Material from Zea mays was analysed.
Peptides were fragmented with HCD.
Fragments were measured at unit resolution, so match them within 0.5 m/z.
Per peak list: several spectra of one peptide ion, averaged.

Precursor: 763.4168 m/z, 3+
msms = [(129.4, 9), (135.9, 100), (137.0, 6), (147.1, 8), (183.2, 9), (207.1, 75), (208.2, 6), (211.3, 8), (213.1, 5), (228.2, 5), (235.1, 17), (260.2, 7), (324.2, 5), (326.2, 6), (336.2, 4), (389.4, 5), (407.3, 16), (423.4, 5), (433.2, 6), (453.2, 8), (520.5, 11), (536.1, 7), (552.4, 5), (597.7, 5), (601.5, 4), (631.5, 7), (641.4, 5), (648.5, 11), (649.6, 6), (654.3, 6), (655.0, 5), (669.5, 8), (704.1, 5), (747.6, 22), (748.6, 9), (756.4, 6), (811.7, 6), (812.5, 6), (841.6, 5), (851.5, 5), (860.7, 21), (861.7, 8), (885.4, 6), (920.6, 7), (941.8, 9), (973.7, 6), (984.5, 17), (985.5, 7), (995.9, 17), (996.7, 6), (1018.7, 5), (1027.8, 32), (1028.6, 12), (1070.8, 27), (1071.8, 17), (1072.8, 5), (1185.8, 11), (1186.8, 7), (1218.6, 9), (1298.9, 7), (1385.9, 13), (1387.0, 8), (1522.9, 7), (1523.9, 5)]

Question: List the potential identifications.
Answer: AYGDLM[Oxidation]VHSIDPLLVQLFLK
Confidence in the match: almost certain

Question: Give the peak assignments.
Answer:
immonium Y	135.9
y1	147.1
a2	207.1
b2	235.1
y2	260.2
y3	407.3
y4	520.5
b10 2+	552.4
y5-NH3	631.5
y5	648.5
y6	747.6
y6 13C	748.6
y14 2+	811.7
y7	860.7
y7 13C	861.7
y16 2+ or b17 2+	941.8
y8	973.7
y18-H2O 2+	1018.7
y18 2+	1027.8
y9	1070.8
y10	1185.8
y10 13C	1186.8
b11	1218.6
y11	1298.9
y12	1385.9
y12 13C	1387.0
y13	1522.9
y13 13C	1523.9

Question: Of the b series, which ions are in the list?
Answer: b2, b10 and b11.